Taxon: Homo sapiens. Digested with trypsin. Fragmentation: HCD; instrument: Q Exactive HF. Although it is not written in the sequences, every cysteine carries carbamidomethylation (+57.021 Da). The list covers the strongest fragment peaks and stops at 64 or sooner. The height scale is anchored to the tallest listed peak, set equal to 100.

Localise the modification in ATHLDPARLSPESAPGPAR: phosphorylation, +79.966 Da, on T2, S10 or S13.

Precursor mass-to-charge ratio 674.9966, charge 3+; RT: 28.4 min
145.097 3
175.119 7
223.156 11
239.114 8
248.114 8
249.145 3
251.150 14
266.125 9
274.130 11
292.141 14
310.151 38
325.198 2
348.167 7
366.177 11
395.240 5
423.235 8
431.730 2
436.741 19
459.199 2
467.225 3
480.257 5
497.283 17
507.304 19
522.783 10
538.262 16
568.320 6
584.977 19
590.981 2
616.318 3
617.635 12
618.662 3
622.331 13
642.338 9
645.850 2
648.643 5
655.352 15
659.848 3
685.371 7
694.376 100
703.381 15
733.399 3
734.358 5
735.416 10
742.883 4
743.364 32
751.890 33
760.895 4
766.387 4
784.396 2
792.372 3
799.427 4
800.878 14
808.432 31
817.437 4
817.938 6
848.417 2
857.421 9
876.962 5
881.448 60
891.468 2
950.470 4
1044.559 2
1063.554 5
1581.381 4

A fit to y7 at 655.352, y8 at 784.396 and y9 at 881.448 is obtained with S10 and not with S13. b3 at 310.151, b5 at 538.262 and y14++ at 743.364: consistent with S10, not with T2. The residue carrying it is S10: ATHLDPARLS[+79.9663]PESAPGPAR.

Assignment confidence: confident
Assignments:
175.119 → y1
497.283 → y5
249.145 → y5++
568.320 → y6
655.352 → y7
784.396 → y8
881.448 → y9
743.364 → y14++
800.878 → y15++
857.421 → y16++
617.635 → y17+++
310.151 → b3
423.235 → b4
538.262 → b5
431.730 → b8++
325.198 → y3-H2O
480.257 → y5-NH3
766.387 → y8-H2O
950.470 → y10-H3PO4
1063.554 → y11-H3PO4
645.850 → y13-H3PO4++
694.376 → y14-H3PO4++
734.358 → y14-H2O++
751.890 → y15-H3PO4++
792.372 → y15-NH3++
808.432 → y16-H3PO4++
848.417 → y16-H2O++
876.962 → y17-H3PO4++
292.141 → b3-H2O
1044.559 → b10-H3PO4
522.783 → b10-H3PO4++
145.097 → a2
395.240 → a4
642.338 → p-H3PO4+++
223.156 → internal HL-CO
239.114 → internal TH
251.150 → internal HL
366.177 → internal HLD
467.225 → internal THLD